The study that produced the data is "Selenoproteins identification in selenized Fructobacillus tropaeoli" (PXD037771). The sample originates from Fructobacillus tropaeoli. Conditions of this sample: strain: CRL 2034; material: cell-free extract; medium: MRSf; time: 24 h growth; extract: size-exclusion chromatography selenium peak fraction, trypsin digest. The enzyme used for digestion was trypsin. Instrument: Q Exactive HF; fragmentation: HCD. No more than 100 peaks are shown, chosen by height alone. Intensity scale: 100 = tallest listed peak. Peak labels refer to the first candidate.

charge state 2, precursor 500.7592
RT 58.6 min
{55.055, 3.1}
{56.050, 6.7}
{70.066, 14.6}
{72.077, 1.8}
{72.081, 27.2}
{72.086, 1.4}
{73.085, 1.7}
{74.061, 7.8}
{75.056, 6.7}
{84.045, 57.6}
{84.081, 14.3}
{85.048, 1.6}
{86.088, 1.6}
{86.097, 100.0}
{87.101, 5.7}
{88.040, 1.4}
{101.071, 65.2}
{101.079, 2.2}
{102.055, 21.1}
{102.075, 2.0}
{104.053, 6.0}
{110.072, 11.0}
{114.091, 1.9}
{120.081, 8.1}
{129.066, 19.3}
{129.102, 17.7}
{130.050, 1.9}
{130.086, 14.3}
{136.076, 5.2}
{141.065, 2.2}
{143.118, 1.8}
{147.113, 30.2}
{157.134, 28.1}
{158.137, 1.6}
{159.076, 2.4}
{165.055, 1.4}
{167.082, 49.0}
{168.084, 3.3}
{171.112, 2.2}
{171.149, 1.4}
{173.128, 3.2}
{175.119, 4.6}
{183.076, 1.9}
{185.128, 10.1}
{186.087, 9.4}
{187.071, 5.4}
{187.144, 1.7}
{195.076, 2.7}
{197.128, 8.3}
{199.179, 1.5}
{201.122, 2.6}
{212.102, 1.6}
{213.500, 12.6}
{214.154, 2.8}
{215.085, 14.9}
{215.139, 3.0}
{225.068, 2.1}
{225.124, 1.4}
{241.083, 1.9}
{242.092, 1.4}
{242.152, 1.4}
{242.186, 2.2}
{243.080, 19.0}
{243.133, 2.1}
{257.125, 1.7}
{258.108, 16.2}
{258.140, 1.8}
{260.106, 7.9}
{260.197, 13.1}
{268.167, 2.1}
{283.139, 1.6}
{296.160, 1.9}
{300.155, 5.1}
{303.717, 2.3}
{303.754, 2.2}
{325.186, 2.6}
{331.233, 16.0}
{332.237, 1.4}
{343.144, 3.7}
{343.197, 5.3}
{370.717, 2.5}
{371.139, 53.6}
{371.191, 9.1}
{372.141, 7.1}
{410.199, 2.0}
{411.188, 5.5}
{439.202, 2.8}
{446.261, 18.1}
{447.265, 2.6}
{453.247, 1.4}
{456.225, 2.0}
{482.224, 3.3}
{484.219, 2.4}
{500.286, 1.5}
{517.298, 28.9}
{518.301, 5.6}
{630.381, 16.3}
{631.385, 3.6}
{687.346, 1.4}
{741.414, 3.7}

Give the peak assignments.
147.113 y1+, 260.197 y2+, 331.233 y3+, 446.261 y4+, 517.298 y5+, 630.381 y6+, 243.080 b2+, 371.139 b3+, 484.219 b4+, 129.102 y1-H2O+, 130.086 y1-NH3+, 242.186 y2-H2O+, 741.414 y7-NH3+, 370.717 y7-H2O++, 225.068 b2-H2O+, 84.045 a1+, 215.085 a2+, 343.144 a3+, 456.225 a4+, 157.134 int. LA-CO, 159.076 int. AD-CO, 185.128 int. LA, 187.071 int. AD, 214.154 int. QL-CO, 242.152 int. QL, 258.108 int. ADA, 260.106 int. MQ, 300.155 int. LAD, 371.191 int. LADA, 84.081 imm. K-NH3, 86.097 imm. L/I, 88.040 imm. D, 101.071 imm. Q, 104.053 imm. M, 85.048 a1+ iso1, 87.101 imm. L/I iso1, 102.075 imm. Q iso1, 158.137 int. LA-CO iso1, 332.237 y3+ iso1, 372.141 b3+ iso1, 447.265 y4+ iso1, 518.301 y5+ iso1, 631.385 y6+ iso1

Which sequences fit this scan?
(-17.03)-QMQLADALK [almost certain, 99%]

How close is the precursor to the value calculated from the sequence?
Taking 500.7602 as the calculated m/z, the error equals -2.1 ppm.

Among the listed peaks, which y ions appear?
y1, y2, y3, y4, y5 and y6.

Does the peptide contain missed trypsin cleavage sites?
None present.